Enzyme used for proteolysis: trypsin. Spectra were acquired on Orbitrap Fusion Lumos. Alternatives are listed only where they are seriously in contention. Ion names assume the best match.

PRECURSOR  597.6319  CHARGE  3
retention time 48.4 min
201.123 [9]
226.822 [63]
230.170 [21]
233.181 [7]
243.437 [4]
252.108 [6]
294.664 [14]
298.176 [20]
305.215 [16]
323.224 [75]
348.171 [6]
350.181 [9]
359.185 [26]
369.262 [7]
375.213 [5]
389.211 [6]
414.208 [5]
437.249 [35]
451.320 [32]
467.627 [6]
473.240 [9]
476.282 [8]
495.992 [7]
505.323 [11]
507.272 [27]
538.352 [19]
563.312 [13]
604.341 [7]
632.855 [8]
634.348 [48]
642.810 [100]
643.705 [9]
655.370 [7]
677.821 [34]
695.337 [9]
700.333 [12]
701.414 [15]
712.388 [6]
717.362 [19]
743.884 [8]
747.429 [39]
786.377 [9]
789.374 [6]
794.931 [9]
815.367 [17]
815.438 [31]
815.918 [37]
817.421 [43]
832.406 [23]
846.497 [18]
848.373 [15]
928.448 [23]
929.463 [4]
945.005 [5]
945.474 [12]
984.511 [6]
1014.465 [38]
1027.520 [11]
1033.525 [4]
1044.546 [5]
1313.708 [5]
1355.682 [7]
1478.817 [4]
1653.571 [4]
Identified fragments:
m/z 642.81: y10^2+
m/z 1014.47: y8
m/z 437.25: y3
m/z 677.82: b9^2+
m/z 507.27: b2
m/z 305.22: intact tag
m/z 786.38: y6
m/z 389.21: b4^2+
Peptide matches:
1. [TMTpro]-SN[Deamidated]NRPMAYDYVR, 0.45
Neutral mass: 1789.874 Da